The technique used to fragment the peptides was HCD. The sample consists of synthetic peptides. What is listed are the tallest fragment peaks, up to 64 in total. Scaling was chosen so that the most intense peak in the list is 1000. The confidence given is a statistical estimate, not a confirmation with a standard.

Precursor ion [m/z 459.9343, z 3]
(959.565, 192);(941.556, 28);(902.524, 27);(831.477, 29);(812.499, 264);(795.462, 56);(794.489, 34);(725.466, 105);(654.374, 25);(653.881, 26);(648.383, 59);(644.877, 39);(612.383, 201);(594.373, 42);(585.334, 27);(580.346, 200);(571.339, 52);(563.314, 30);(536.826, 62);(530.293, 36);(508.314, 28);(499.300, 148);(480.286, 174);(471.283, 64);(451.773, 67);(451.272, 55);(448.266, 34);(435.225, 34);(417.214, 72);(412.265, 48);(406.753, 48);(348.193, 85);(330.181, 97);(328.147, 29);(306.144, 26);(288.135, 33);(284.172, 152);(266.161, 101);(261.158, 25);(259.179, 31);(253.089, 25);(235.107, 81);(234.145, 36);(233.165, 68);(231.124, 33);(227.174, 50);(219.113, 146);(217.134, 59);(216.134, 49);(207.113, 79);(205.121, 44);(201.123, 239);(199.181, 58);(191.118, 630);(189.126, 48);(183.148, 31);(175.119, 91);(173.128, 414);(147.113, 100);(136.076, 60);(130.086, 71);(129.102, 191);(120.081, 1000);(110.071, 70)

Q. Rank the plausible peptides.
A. AFSLFSILSKHK
Posterior probability: 99%

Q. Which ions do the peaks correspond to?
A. 110.071 is imm(H), 120.081 is imm(F), 129.102 is y1-18, 130.086 is y1-17, 147.113 is y1, 173.128 is internal SL-28, 191.118 is a2, 199.181 is internal IL-28, 201.123 is internal SL, 207.113 is internal FS-28, 216.134 is internal SK, 219.113 is b2, 227.174 is internal IL, 233.165 is internal LF-28, 235.107 is internal FS, 261.158 is internal LF, 266.161 is y2-18, 284.172 is y2, 288.135 is b3-18, 306.144 is b3, 330.181 is internal FSL-18, 348.193 is internal FSL, 406.753 is y7^2, 412.265 is y3, 435.225 is internal SLFS, 471.283 is y8-18^2, 480.286 is y8^2, 499.300 is y4, 536.826 is y9^2, 571.339 is y10-18^2, 580.346 is y10^2, 594.373 is y5-18, 612.383 is y5, 644.877 is y11-18^2, 653.881 is y11^2, 725.466 is y6, 794.489 is y7-18, 812.499 is y7, 941.556 is y8-18, 959.565 is y8

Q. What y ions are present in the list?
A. y1, y2, y3, y4, y5, y6, y7, y8, y9, y10 and y11.